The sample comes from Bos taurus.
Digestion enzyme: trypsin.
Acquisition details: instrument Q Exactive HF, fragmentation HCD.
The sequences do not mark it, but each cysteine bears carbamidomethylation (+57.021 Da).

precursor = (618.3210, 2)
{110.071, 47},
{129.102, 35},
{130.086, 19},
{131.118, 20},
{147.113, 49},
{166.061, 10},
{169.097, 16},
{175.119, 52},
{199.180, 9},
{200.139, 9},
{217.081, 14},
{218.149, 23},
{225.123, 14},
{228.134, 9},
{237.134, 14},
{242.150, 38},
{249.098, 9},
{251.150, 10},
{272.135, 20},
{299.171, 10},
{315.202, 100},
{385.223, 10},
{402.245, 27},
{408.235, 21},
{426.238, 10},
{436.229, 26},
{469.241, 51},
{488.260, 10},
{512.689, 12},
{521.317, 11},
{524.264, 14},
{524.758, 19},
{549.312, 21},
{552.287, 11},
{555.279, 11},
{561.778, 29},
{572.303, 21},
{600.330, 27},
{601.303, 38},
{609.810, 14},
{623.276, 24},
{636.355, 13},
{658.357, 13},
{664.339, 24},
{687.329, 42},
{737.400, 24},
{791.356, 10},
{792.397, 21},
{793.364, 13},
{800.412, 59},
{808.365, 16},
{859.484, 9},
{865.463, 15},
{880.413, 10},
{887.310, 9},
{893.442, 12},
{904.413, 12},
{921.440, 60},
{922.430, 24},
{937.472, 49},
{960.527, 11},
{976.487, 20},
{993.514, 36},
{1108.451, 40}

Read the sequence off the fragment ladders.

The precursor has m/z 618.3210 and charge 2+, which gives a neutral mass of 1234.627 Da.

The y ladder begins at 19.018 (water plus a proton) and is read from the C-terminus:
y1 147.113: +128.095 = K
y2 218.149: +71.036 = A
y3 315.202: +97.053 = P
y5 572.303: +257.101 = a gap (could be A + W, or C(+57.02) + P, or E + Q, in either order)
y6 687.329: +115.026 = D
y7 800.412: +113.083 = L/I
y8 937.472: +137.060 = H
Taking the last y ion from MH+ leaves 298.16 = an unread stretch

Take a proton (1.007) as the start and read the b series from the N-terminus:
b? 299.171: +298.164 = an unread stretch
b? 436.229: +137.058 = H
b? 549.312: +113.083 = L/I
b? 664.339: +115.027 = D
b? 792.397: +128.058 = Q
b? 921.440: +129.043 = E
Delta mass, final b ion to full peptide (MH+ minus water): 296.18 = an unread stretch

So far the sequence reads (298.164 Da)HLDQEPAK, with masses in place of the unread parts. Any L could be I.

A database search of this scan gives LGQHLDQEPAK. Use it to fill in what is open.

The gap of 298.164 is LGQ, calculated 298.164.
The whole peptide comes to 1234.631 Da, against 1234.627 measured.

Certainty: 0.99
Annotated peaks:
y1 147.113
y2 218.149
y3 315.202
y5 572.303
y6 687.329
y7 800.412
y8 937.472
y8 2+ 469.241
y10 2+ 561.778
b3 299.171
b4 436.229
b5 549.312
b6 664.339
b7 792.397
b8 921.440
y1-H2O 129.102
y1-NH3 130.086
y2-H2O 200.139
y4-H2O 426.238
y5-NH3 555.279
y9-H2O 2+ 524.264
y9-NH3 2+ 524.758
b8-NH3 904.413
a4 408.235
a5 521.317
a8 893.442
precursor-NH3 2+ 609.810
int. PA 169.097
int. HL 251.150
imm H 110.071